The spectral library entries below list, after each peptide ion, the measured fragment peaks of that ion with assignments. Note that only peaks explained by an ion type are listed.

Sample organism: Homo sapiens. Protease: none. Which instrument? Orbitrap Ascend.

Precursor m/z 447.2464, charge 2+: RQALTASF
120.081 100 immonium F
166.086 65 y1+
187.144 15 int(LT-CO)
215.139 4 int(LT)
235.107 9 y2-H2O+
253.119 42 y2+
276.667 4 b5-H2O++
306.145 6 y3-H2O+
356.203 13 b3+
438.240 5 parent-H2O++
441.294 6 a4+
469.288 26 b4+
542.338 7 a5+
552.327 33 b5-H2O+
570.336 51 b5+
613.378 52 a6+
641.374 97 b6+
700.412 30 a7+
710.395 30 b7-H2O+
728.405 86 b7+
Estimated confidence: firm, 99%

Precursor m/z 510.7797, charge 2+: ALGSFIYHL
110.072 5 immonium H
120.081 28 immonium F
132.102 19 y1+
136.076 18 immonium Y
157.134 55 a2+
242.150 12 b3+
269.161 28 y2+
432.225 18 y3+
545.311 6 y4+
692.378 12 y5+
779.411 10 y6+
818.420 13 y7-H2O+
836.431 100 y7+
Estimated confidence: firm, 99%